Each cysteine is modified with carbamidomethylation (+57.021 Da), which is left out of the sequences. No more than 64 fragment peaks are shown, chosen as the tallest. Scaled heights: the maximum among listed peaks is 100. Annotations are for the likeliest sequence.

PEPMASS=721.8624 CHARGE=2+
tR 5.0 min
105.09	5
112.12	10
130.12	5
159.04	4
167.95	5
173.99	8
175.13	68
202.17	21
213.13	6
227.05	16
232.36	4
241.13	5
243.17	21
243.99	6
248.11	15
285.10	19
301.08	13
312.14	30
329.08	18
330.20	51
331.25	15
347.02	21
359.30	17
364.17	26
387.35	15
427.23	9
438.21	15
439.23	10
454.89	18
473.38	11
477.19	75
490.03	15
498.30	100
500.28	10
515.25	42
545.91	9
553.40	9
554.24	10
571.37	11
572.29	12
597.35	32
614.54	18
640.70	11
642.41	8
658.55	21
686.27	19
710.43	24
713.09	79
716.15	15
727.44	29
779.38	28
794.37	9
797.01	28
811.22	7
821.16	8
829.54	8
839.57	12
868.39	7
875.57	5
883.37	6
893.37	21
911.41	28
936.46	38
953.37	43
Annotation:
y1 175.13
b3 243.17
b4-H2O 312.14
b4 330.20
y8^2+ 477.19
b5 490.03
y4-NH3 498.30
y4 515.25
y5-NH3 597.35
y5 614.54
y6-NH3 710.43
precursor-H2O^2+ 713.09
b7 716.15
y6 727.44
b8-H2O 811.22
b8 829.54
y7-NH3 839.57
b9-NH3 911.41
y8 953.37
Peptide: AGNSCPELVPSRR
Reliability: 99%
Molecular formula: C58H99N21O20S
Cleavages seen: 7 of 12
Observed mass: 1441.710 Da

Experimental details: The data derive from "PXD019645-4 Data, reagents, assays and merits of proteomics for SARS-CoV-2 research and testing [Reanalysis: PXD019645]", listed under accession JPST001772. For digestion, trypsin was used. Instrument used: Orbitrap Fusion Lumos. Fragment m/z values are accurate only to about 0.5.